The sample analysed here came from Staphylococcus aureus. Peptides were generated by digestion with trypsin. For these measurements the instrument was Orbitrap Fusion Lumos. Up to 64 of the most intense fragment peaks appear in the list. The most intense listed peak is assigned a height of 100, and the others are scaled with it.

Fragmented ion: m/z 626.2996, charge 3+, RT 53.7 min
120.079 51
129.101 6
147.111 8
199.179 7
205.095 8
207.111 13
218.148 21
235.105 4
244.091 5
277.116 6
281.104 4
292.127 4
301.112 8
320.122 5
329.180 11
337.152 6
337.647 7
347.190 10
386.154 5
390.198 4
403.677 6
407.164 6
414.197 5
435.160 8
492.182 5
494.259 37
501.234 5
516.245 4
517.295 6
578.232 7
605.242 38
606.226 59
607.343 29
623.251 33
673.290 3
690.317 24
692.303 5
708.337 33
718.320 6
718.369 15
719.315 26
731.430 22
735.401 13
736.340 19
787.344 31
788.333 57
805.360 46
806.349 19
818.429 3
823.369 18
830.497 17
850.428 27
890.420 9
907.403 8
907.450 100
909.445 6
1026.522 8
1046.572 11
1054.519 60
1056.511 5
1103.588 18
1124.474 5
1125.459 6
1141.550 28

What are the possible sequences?
1. QGEHGNISFGDQLFEAK (confidence 99%)

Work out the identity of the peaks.
| m/z | ion |
|---|---|
| 907.45 | y(8) |
| 1054.52 | y(9) |
| 606.23 | b(6)-NH3 |
| 120.08 | immonium F |
| 805.36 | b(8)-H2O |
| 605.24 | b(6)-H2O |
| 494.26 | y(4) |
| 708.34 | a(7) |
| 623.25 | b(6) |
| 607.34 | y(5) |
| 1141.55 | y(10) |
| 850.43 | y(7) |
| 719.32 | b(7)-NH3 |
| 218.15 | y(2) |
| 736.34 | b(7) |
| 823.37 | b(8) |
| 718.37 | y(6)-NH3 |
| 207.11 | int. SF-CO |
| 735.40 | y(6) |
| 329.18 | y(3)-H2O |
| 347.19 | y(3) |
| 890.42 | y(8)-NH3 |
| 301.11 | int. GDQ |
| 205.10 | int. FG |
| 435.16 | b(4)-NH3 |
| 147.11 | y(1) |
| 277.12 | int. FE |
| 718.32 | b(7)-H2O |
| 1125.46 | b(11)-NH3 |
| 403.68 | b(8)-NH3++ |
| 129.10 | y(1)-H2O |
| 244.09 | int. DQ |
| 320.12 | int. FGD |
| 414.20 | int. GDQL |
| 1124.47 | b(11)-H2O |
| 492.18 | b(5)-NH3 |
| 292.13 | int. SFG |
| 235.11 | int. SF |
| 390.20 | int. LFE |